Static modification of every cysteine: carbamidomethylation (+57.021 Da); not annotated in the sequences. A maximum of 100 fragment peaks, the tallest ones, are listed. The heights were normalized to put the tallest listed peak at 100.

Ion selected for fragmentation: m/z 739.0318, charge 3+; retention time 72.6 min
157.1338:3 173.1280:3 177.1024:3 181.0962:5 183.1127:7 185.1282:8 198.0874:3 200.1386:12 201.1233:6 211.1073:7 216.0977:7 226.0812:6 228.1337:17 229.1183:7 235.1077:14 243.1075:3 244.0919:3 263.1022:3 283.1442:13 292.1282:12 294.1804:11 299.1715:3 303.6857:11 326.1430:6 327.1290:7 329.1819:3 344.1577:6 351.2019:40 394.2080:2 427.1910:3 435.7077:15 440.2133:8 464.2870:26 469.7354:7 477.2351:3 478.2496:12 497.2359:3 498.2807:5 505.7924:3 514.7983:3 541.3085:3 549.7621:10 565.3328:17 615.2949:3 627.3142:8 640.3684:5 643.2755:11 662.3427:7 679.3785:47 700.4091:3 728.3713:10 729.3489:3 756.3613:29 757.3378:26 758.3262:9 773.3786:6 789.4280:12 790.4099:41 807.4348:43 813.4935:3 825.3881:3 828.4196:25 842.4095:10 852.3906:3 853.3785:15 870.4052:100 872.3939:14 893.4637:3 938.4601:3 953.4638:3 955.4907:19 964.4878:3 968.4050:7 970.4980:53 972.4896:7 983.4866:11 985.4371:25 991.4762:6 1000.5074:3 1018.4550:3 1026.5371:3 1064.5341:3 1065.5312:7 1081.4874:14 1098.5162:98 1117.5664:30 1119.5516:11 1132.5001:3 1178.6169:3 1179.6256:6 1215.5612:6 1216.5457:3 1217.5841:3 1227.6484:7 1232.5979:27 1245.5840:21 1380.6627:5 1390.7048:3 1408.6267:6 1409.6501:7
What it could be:
* INNREENIDFYQNTLGFK [almost certain]
Modified residues: none; Formula: C98H147N27O32; Calculated monoisotopic mass: 2214.0705 Da; Error: +1.4 ppm; Share of listed intensity explained: 72%; Bonds covered: 14 of 17; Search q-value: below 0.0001; Protein match: CppA family protein (IGS65_005875, A0AAX1K0A5); Protein positions: 16-33; Organism: Streptococcus mutans; Neutral mass: 2214.074 Da; Order not fixed by the main ion series: I1-N2, N3-R4, F17-K18
Marked peaks:
198.0874  int NT-H2O
200.1386  a2
201.1233  int ID-CO
211.1073  b2-NH3
216.0977  int NT
226.0812  int EN-H2O
228.1337  b2
229.1183  int ID
235.1077  int DF-CO
243.1075  int QN
244.0919  int EN
263.1022  int DF
292.1282  int YQ
294.1804  y2
326.1430  int QNT-H2O
329.1819  int NTL
344.1577  int QNT
351.2019  y3
427.1910  b7-NH3 2+
435.7077  b7 2+
464.2870  y4
477.2351  y8-NH3 2+
498.2807  b4
549.7621  b9 2+
565.3328  y5
627.3142  b5
662.3427  y6-NH3
679.3785  y6
728.3713  a6
756.3613  b6
789.4280  y7-H2O
790.4099  y7-NH3
807.4348  y7
842.4095  a7
852.3906  b7-H2O
853.3785  b7-NH3
870.4052  b7
953.4638  y8-NH3
955.4907  a8
970.4980  y8
983.4866  b8
1081.4874  b9-NH3
1098.5162  b9
1117.5664  y9
1215.5612  y10-NH3
1217.5841  a10
1232.5979  y10
1245.5840  b10

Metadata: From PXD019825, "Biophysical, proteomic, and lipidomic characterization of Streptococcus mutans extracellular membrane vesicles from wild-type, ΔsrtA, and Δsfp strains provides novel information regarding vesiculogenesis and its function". The sample originates from Streptococcus mutans serotype C. Experimental condition: material: cytoplasmic membrane; medium: Terleckyj defined medium; genotype: wild type. The enzyme used for digestion was trypsin. Measured on Q Exactive HF.